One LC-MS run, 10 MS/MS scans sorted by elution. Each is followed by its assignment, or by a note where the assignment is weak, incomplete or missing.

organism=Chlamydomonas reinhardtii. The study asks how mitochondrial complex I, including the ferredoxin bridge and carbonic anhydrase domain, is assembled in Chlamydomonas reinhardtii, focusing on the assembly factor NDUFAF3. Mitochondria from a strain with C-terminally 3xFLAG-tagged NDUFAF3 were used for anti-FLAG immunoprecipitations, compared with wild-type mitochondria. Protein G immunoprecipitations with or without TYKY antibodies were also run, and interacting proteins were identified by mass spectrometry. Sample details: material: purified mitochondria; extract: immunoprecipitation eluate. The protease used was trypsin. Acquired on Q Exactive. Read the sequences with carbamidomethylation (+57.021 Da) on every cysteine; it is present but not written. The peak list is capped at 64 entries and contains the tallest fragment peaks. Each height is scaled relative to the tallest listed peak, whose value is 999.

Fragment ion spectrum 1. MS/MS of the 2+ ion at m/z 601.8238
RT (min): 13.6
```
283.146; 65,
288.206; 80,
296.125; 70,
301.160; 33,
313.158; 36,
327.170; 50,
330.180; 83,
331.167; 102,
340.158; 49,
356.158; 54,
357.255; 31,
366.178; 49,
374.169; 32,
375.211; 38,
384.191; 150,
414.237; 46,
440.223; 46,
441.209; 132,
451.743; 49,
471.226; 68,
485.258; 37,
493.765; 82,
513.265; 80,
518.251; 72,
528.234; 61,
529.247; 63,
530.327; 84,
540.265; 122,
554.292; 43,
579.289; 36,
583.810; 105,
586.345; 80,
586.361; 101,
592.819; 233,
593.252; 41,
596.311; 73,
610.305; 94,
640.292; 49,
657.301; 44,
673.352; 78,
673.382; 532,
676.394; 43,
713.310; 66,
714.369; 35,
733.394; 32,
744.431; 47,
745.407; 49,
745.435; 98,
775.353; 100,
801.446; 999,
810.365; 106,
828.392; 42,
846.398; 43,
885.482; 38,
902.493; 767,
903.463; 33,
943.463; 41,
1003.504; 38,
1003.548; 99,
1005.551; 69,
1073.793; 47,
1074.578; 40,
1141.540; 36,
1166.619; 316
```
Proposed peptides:
1) AGATTGASGTALPK - secure
PTMs: none; Chemical formula: C50H87N15O19; Mass error: +2.3 ppm; Bond coverage: 9 of 13; From protein: Uncharacterized protein (CHLRE_06g278194v5, A8J907); Taxon: Chlamydomonas reinhardtii; Order not shown by the fragments: A1-G2, G9-T10, L12-K14
Fragment matches:
  357.255 y3
  586.361 y6
  673.382 y7
  744.431 y8
  801.446 y9
  902.493 y10
  451.743 y10^2
  1003.548 y11
  1074.578 y12
  775.353 b10
  846.398 b11
  885.482 y10-17
  493.765 y11-17^2
  384.191 b5-18
  441.209 b6-18
  828.392 b11-18
  592.819 p-18^2

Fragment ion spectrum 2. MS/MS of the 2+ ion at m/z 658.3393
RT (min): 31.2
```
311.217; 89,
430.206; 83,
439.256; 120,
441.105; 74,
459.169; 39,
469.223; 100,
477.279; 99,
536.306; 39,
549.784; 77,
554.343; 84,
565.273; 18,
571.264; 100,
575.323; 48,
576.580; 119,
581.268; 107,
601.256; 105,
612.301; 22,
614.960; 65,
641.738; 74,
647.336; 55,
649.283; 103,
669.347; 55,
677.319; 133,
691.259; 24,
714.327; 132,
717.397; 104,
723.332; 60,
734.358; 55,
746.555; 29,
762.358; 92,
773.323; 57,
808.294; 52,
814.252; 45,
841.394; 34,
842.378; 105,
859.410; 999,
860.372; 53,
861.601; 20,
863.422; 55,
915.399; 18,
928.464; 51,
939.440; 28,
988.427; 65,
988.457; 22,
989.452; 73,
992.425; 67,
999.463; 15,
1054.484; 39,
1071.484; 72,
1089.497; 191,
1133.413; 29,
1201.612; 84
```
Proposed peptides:
1) ILTEPDNNMIR - secure
PTMs: none; Chemical formula: C55H94N16O19S; Mass error: +2.9 ppm; Bond coverage: 5 of 10; From protein: Uncharacterized protein (CHLRE_02g147850v5, A0A2K3E3L7); Taxon: Chlamydomonas reinhardtii; Order not shown by the fragments: N7-R11
Fragment matches:
  647.336 y5
  762.358 y6
  859.410 y7
  430.206 y7^2
  988.457 y8
  1089.497 y9
  669.347 b6
  841.394 y7-18
  842.378 y7-17
  1071.484 y9-18
  439.256 b4-18
  536.306 b5-18

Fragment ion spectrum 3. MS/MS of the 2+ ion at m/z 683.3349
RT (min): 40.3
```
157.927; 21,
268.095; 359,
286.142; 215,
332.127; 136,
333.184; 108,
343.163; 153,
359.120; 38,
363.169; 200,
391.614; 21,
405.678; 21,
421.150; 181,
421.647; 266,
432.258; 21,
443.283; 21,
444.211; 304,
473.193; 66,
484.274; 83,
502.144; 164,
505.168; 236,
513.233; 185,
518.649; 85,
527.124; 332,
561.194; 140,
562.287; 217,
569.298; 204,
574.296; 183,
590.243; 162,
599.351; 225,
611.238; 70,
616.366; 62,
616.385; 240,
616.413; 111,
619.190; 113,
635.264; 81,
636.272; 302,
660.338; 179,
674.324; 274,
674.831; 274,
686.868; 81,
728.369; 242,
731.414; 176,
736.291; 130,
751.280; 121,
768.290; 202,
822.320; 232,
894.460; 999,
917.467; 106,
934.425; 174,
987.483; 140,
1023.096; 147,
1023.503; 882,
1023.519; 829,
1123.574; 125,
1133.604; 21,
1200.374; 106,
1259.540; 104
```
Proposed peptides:
1) GGDIEYDALVSAR - secure
PTMs: none; Chemical formula: C58H92N16O22; Mass error: -1.4 ppm; Bond coverage: 6 of 12; Order not shown by the fragments: G1-I4, A8-L9, S11-R13
Fragment matches:
  333.184 y3
  432.258 y4
  616.385 y6
  731.414 y7
  894.460 y8
  1023.503 y9
  343.163 b4
  635.264 b6
  934.425 b9
  599.351 y6-17
  674.324 p-18^2
  674.831 p-17^2
  286.142 internal GDI

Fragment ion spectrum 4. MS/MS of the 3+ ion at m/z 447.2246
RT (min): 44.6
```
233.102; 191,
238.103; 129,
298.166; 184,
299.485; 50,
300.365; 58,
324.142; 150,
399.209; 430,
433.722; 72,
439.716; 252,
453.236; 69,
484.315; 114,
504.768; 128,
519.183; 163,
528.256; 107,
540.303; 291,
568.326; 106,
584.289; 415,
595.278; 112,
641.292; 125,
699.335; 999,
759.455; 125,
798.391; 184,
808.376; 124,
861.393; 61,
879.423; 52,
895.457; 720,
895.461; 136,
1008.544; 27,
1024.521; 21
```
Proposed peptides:
1) EMALPVNWSHR - secure
PTMs: none; Chemical formula: C59H90N18O16S; Mass error: +1.3 ppm; Bond coverage: 5 of 10; From protein: Flagellar radial spoke protein 6 (RSP6, Q01657); Taxon: Chlamydomonas reinhardtii; Order not shown by the fragments: E1-A3, N7-W8, S9-R11
Fragment matches:
  399.209 y3
  699.335 y5
  798.391 y6
  895.457 y7
  1008.544 y8
  504.768 y8^2
  439.716 y7-17^2

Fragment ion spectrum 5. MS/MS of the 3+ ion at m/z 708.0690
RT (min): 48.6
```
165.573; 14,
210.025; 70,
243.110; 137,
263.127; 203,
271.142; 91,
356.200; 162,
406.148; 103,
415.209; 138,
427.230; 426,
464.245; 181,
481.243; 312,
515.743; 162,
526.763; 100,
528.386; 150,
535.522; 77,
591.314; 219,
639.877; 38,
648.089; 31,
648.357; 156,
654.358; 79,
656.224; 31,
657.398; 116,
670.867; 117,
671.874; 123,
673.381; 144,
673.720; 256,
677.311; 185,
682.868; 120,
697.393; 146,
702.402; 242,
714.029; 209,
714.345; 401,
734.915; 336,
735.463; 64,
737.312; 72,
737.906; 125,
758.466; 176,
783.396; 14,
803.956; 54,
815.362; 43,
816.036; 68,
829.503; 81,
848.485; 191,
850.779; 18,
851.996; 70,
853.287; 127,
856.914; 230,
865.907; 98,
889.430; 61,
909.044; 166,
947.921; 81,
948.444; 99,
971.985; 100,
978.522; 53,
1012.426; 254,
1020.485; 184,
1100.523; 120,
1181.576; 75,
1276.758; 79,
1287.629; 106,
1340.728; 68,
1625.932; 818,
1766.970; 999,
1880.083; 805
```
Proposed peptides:
1) NQLAAGVKPPGM[Oxidation]IATGINVVR - probable
PTMs: oxidation on M12; Chemical formula: C92H160N28O27S; Mass error: +5.8 ppm; Bond coverage: 8 of 20; From protein: Mitochondrial substrate carrier protein (CHLRE_15g641200v5, A8JHJ5); Taxon: Chlamydomonas reinhardtii; Order not shown by the fragments: N1-Q2, A5-V7, P9-I13, G16-R21
Fragment matches:
  657.398 y6
  758.466 y7
  829.503 y8
  1340.728 y13
  670.867 y13^2
  734.915 y14^2
  848.485 y17^2
  1766.970 y18
  1880.083 y19
  243.110 b2
  427.230 b4
  654.358 b7
  682.868 b14^2
  803.956 y16-18^2
  481.243 b5-17
  702.402 p-17^3

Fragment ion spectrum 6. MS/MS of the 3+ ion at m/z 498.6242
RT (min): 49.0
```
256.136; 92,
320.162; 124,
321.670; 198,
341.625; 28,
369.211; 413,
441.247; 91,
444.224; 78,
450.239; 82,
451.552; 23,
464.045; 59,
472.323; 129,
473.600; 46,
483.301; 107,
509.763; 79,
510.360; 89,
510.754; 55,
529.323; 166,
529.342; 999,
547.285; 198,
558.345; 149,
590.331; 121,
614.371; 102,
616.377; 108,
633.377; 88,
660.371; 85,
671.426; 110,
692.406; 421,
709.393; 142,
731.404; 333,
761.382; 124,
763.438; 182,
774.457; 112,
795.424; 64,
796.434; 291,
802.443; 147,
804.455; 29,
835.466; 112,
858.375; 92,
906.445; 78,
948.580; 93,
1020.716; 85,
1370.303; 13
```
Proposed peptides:
1) KYPSAIAAYGIIAR - probable
PTMs: none; Chemical formula: C70H112N18O18; Mass error: +7.1 ppm; Bond coverage: 6 of 13; From protein: Uncharacterized protein (CHLRE_06g278750v5, A8J1X0); Taxon: Chlamydomonas reinhardtii; Order not shown by the fragments: K1-A5, I11-R14
Fragment matches:
  472.323 y4
  529.342 y5
  692.406 y6
  763.438 y7
  547.285 b5
  660.371 b6
  731.404 b7
  802.443 b8
  369.211 internal PSAI

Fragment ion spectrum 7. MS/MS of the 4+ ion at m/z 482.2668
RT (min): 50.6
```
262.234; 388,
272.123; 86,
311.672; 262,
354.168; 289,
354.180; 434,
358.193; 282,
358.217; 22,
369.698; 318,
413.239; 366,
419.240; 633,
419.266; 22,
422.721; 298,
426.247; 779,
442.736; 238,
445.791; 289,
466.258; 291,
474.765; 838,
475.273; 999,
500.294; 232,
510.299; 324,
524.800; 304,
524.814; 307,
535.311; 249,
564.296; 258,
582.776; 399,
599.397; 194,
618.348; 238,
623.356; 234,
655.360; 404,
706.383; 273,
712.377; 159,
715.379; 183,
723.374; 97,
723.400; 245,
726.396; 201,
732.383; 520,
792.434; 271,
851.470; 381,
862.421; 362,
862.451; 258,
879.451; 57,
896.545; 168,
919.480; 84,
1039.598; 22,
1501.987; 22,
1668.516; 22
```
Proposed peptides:
1) KGGTSHLGLPVFNTVAEAK - probable
PTMs: none; Chemical formula: C86H140N24O26; Mass error: +0.5 ppm; Bond coverage: 7 of 18; From protein: Succinate--CoA ligase [ADP-forming] subunit alpha, mitochondrial (CHLRE_03g193850v5, A8IWJ8); Taxon: Chlamydomonas reinhardtii; Order not shown by the fragments: K1-L7, T14-K19
Fragment matches:
  618.348 y6
  732.383 y7
  879.451 y8
  623.356 y12^2
  369.698 b8^2
  851.470 b9
  426.247 b9^2
  474.765 b10^2
  862.421 y8-17
  862.451 y17-17^2
  466.258 b10-17^2
  272.123 internal AEA

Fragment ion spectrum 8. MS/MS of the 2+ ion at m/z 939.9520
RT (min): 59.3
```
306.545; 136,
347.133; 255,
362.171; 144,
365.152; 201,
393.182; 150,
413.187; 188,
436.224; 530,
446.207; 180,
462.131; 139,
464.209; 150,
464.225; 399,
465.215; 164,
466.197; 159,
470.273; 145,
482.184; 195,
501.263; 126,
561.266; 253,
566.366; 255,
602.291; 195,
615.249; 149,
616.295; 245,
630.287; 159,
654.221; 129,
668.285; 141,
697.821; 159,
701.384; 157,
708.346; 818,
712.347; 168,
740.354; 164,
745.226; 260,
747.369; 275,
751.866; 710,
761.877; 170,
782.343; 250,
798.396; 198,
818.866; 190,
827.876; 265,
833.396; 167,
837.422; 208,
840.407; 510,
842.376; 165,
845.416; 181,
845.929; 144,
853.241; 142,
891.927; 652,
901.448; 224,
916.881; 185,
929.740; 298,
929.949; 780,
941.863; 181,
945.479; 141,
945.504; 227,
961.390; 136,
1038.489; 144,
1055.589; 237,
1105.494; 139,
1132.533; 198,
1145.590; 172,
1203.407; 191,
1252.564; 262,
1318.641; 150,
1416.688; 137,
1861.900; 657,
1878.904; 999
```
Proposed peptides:
1) GGVYSPSVQYTLYDMAK - secure
PTMs: none; Chemical formula: C85H127N19O27S; Mass error: +1.3 ppm; Bond coverage: 9 of 16; From protein: Uricase (CHLRE_12g504950v5, A0A2K3D311); Taxon: Chlamydomonas reinhardtii; Order not shown by the fragments: G1-V3, Q9-Y10, L12-Y13, D14-K17
Fragment matches:
  464.225 y4
  740.354 y6
  1132.533 y9
  616.295 y10^2
  1318.641 y11
  708.346 y12^2
  751.866 y13^2
  833.396 y14^2
  464.209 b5
  561.266 b6
  747.369 b8
  1038.489 b10
  446.207 b5-18
  630.287 b7-18
  1878.904 p

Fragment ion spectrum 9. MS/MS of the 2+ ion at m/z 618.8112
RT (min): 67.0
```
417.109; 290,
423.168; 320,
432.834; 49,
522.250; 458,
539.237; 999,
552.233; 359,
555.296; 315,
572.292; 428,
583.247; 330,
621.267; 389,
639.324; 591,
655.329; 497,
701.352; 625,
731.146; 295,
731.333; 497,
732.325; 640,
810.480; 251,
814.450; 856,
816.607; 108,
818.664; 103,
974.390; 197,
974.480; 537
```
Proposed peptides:
1) YVCLFFYPK - probable
PTMs: only the fixed ones; Chemical formula: C63H85N11O13S; Mass error: +2.4 ppm; Bond coverage: 3 of 8; From protein: thioredoxin-dependent peroxiredoxin (CHLRE_17g743897v5, A0A2K3CRX7); Taxon: Chlamydomonas reinhardtii; Order not shown by the fragments: Y1-V2, F5-K9
Fragment matches:
  701.352 y5
  814.450 y6
  974.480 y7
  423.168 b3

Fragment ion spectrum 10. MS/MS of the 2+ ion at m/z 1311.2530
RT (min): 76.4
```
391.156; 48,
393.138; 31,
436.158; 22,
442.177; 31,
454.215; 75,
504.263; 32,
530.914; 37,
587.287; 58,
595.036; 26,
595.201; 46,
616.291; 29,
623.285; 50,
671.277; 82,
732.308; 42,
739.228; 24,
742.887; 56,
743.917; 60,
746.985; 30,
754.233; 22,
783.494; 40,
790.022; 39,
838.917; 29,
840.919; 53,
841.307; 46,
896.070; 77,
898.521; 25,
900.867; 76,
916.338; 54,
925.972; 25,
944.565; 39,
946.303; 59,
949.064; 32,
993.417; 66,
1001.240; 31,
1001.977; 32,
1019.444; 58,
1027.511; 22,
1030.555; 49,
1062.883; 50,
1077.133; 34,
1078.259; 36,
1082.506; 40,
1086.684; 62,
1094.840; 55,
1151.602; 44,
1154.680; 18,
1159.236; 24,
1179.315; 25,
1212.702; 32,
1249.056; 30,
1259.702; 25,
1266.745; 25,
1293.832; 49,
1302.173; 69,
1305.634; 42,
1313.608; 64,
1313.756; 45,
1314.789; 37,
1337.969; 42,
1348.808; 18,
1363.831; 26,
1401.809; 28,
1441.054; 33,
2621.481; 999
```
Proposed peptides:
1) IIKDVAENEVFPLVGVDPLIEIAK - uncertain
2) PAVAVGGPSAQELLRTGGLRALVGGFK - outside chance
Fragment matches, taking the likeliest candidate:
  783.494 y7
  898.521 y8
  1266.745 y12
  1363.831 y13
  2621.481 p